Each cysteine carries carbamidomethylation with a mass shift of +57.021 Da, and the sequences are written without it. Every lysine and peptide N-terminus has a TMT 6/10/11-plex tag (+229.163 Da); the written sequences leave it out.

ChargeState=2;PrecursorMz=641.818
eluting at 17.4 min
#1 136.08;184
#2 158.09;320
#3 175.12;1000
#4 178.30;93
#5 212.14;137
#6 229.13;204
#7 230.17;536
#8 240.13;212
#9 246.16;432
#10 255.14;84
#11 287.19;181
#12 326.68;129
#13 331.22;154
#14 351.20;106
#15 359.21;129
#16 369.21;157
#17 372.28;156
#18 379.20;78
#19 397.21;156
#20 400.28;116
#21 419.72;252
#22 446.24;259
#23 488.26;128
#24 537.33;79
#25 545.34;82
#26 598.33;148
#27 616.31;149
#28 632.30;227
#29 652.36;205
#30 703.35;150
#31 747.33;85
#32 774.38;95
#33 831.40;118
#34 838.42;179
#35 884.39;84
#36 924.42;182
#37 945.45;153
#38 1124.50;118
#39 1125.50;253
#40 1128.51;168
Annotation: {"immonium Y": 136.08, "y1-NH3": 158.09, "y1": 175.12, "intact tag": 230.17, "a1": 331.22, "b1": 359.21, "b2": 488.26, "b3": 616.31, "b4": 703.35, "b5": 774.38, "b6": 831.40, "y8": 924.42, "b7": 945.45}
Candidate peptides:
  EEQSAGNYR, probability 99%
Calculated monoisotopic mass: 1281.6152 Da | Share of listed intensity explained: 43% | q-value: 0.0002 | From protein: WD repeat-containing protein 19 (Wdr19, Q3UGF1) | Protein's organism: Mus musculus | Residues the ladder does not order: none

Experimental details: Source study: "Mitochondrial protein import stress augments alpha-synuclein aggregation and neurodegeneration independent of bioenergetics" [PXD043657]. The sample originates from Mus musculus. Experimental condition: material: spinal cord, Triton X-100 insoluble fraction; extract: 0.5% Triton X-100 insoluble fraction. Digestion enzyme: trypsin. Acquisition was done on Orbitrap Fusion Lumos.